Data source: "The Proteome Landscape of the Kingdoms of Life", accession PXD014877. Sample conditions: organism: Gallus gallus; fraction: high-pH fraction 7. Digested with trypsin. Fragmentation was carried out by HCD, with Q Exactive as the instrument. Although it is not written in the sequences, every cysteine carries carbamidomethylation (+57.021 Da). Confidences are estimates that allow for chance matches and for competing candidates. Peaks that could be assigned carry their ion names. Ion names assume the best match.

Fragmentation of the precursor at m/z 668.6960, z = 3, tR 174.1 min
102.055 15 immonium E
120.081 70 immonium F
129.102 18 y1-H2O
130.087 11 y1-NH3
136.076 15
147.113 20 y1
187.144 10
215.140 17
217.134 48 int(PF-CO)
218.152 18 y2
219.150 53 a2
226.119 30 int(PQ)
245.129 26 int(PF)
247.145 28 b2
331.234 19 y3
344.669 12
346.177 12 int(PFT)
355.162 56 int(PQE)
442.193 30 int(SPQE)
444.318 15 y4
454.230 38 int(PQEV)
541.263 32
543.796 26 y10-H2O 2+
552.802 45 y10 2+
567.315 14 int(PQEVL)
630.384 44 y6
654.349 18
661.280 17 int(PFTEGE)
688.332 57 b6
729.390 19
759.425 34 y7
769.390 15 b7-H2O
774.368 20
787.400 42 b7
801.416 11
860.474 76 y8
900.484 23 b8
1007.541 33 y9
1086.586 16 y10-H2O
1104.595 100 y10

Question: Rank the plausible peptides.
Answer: FVSPQEVLPFTEGEILAK
Reliability: very high, 99%

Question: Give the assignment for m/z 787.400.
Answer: m/z: 787.400 | Ion: b7 | Description: the first 7 residues (FVSPQEV), charge 1+

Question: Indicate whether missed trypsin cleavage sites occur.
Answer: No missed cleavages.

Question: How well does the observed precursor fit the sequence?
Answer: Theoretical m/z = 668.6945, thus error = +2.3 ppm.

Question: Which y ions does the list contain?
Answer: y1, y2, y3, y4, y6, y7, y8, y9 and y10.